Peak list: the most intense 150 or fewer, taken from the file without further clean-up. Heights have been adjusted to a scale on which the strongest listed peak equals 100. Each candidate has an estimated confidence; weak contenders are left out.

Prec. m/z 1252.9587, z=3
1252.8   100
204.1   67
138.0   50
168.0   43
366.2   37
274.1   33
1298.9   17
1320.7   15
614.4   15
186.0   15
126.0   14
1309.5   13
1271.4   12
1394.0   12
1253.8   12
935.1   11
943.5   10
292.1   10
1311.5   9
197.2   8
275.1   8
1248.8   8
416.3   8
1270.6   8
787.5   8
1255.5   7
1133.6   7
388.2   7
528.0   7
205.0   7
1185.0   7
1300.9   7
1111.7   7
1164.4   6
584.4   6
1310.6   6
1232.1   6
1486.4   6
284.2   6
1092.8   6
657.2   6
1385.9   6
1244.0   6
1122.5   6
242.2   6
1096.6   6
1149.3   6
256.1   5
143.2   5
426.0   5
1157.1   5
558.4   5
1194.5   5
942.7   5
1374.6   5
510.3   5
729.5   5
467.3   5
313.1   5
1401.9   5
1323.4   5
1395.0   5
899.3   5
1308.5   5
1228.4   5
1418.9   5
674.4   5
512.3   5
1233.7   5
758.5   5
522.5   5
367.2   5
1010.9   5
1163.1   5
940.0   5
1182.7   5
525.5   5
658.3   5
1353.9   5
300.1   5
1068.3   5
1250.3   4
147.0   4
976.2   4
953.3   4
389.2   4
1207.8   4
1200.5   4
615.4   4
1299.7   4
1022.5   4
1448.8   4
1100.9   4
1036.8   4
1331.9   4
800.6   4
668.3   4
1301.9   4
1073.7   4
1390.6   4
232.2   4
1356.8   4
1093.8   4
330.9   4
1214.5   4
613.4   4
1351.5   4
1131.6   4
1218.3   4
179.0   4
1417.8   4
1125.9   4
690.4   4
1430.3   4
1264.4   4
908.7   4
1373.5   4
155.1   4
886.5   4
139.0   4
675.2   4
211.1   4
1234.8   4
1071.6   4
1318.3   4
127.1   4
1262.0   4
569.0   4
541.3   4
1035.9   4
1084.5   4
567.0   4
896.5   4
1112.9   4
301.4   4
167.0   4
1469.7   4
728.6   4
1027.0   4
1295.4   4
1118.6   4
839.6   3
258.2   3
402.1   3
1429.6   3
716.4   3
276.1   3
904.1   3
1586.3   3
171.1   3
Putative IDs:
1. GLAADQTEALFVGDAILSVN[+0.9840]GEDLSSATHDEAVQALK, 80%
2. another sequence or form, 20%
Observed mass: 3755.854 Da
Fragment annotation: a2 143.2 | y1 147.0 | b2 171.1 | b3 242.2 | y5 558.4 | b7 657.2 | y7 758.5 | y18^2+ 943.5 | y10 1111.7 | y10 isotope 1112.9 | y11 1182.7 | y23^2+ 1185.0 | y25^2+ 1271.4 | y26^2+ 1320.7 | y13 1356.8 | y27^2+ 1394.0 | y14 1469.7 | y29^2+ 1486.4

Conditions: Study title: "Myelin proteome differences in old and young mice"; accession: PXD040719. The material is from Mus musculus. Sample conditions: strain: C57BL/6J; material: sciatic nerve myelin fraction (pooled nerves); extract: myelin isolated by sucrose gradient ultracentrifugation. Digest: trypsin. Instrument used: Orbitrap Fusion Lumos. Fragmentation used: HCD. Low-resolution MS/MS; allow 0.5 m/z on fragment masses.